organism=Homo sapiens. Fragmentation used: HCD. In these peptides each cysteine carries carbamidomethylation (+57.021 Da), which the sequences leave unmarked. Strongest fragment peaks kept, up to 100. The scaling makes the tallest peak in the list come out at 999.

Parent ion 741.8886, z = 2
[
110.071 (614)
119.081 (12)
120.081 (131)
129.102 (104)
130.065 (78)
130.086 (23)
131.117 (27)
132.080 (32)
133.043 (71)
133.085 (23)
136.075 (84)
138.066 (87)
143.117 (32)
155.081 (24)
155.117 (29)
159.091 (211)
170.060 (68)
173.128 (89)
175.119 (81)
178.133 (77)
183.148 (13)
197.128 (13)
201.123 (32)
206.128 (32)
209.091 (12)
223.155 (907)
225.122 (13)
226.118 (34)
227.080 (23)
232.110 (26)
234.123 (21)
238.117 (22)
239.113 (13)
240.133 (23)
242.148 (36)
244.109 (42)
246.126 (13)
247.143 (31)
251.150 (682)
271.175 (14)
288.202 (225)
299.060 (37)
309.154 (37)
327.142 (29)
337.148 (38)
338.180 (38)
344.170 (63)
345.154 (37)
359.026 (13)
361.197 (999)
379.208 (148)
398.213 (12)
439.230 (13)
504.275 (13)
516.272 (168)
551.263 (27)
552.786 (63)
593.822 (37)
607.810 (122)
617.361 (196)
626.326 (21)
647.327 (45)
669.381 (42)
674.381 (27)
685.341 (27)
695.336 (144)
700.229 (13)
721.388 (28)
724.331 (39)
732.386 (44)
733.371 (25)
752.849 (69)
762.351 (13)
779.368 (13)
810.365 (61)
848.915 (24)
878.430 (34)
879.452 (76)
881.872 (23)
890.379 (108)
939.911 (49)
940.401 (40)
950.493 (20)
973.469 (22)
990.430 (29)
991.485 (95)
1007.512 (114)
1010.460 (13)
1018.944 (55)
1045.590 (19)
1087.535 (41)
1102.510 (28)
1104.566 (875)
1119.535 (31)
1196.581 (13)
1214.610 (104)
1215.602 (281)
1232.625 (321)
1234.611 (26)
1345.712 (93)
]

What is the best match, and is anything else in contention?
HIQPGAFDTLDRL (prob. 99%)

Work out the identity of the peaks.
y2 288.202
y5 617.361
y6 732.386
y7 879.452
y8 950.493
y9 1007.512
y10 1104.566
y10^2 552.786
y11 1232.625
y12 1345.712
b2 251.150
b3 379.208
y2-NH3 271.175
y10-NH3 1087.535
y11-H2O 1214.610
y11-NH3 1215.602
y11-H2O^2 607.810
b3-H2O 361.197
a2 223.155
precursor-NH3^2 733.371
PG internal 155.081
QP internal 226.118
IQ internal 242.148
imm H 110.071
imm F 120.081

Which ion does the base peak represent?
The peak at m/z 361.197 comes from b3-H2O, that is, the first 3 residues (HIQ), charge 1+ after loss of water.